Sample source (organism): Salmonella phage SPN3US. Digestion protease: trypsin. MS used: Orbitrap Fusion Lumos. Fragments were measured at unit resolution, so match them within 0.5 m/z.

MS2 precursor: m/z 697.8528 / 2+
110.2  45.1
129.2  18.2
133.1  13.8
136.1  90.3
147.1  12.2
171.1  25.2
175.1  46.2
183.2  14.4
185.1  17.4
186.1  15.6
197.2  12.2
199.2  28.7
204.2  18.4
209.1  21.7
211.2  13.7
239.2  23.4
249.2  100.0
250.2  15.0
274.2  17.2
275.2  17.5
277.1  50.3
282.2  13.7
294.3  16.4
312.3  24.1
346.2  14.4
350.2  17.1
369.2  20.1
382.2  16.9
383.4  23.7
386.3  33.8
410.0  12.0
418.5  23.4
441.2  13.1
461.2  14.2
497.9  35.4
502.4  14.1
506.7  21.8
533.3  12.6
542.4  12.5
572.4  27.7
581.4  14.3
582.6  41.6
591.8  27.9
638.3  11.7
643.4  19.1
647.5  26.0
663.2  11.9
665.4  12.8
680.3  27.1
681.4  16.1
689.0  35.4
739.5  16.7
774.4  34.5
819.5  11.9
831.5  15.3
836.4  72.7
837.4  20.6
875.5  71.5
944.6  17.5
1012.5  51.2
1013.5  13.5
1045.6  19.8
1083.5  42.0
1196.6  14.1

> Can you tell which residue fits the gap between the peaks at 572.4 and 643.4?
Subtraction gives 71.0, which matches the residue mass of alanine (A) (71.0).

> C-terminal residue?
R, that is, arginine.

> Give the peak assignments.
imm H 110.2; a2 171.1; y1 175.1; b2 199.2; b3-H2O 294.3; b3 312.3; b4 383.4; y3 386.3; y8-H2O^2 497.9; b5-H2O 502.4; y9^2 542.4; y4 572.4; y5 643.4; y11^2 647.5; parent-H2O^2 689.0; y6 774.4; y7 875.5; y8 1012.5; y8+i 1013.5; y9 1083.5; y10 1196.6

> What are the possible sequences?
TPIAHTMAWPNR (99%)